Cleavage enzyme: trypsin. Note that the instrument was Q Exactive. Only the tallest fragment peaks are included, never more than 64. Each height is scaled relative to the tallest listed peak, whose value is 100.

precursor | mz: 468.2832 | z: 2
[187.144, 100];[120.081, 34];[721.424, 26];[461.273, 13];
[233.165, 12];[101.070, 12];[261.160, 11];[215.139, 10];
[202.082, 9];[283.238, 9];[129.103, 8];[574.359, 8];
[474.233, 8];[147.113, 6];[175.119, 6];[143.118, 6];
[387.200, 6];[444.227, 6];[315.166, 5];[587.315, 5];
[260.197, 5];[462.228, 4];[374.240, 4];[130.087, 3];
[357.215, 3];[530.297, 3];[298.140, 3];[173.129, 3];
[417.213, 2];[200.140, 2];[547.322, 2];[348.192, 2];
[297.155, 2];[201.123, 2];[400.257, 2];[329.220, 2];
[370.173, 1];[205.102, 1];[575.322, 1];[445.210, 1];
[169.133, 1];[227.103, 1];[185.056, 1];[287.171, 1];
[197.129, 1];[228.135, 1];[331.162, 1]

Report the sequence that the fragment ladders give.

Precursor m/z = 468.2832, charge = 2+, neutral mass = 934.552 Da.

y ladder as read from the C-terminus, with water plus a proton (19.018) as the base:
y1 147.113: +128.095 = K
y2 260.197: +113.084 = L/I
y3 374.240: +114.043 = N
y4 461.273: +87.033 = S
y5 574.359: +113.086 = L/I
y6 721.424: +147.065 = F
Mass difference, last y ion to MH+: 214.14 = a gap that could be L/I + T

Partial sequence: {214.14}FLSNLK. L = Leu or Ile.

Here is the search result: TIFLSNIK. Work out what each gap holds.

TI accounts for the 214.14 gap (calc. 214.132).
Whole peptide: calculated 934.549 Da, measured 934.552.

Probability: 99%
Peak annotations: a2 187.144, immonium F 120.081, y6 721.424, y4 461.273, internal IF-CO 233.165, internal IF 261.160, b2 215.139, internal SN 202.082, y1-H2O 129.103, y5 574.359, y1 147.113, internal LSN 315.166, y2 260.197, y3 374.240, y1-NH3 130.087, y3-NH3 357.215, internal LS-CO 173.129, internal NI-CO 200.140, internal FLS 348.192, internal LSN-H2O 297.155, internal LS 201.123, b2-H2O 197.129, internal NI 228.135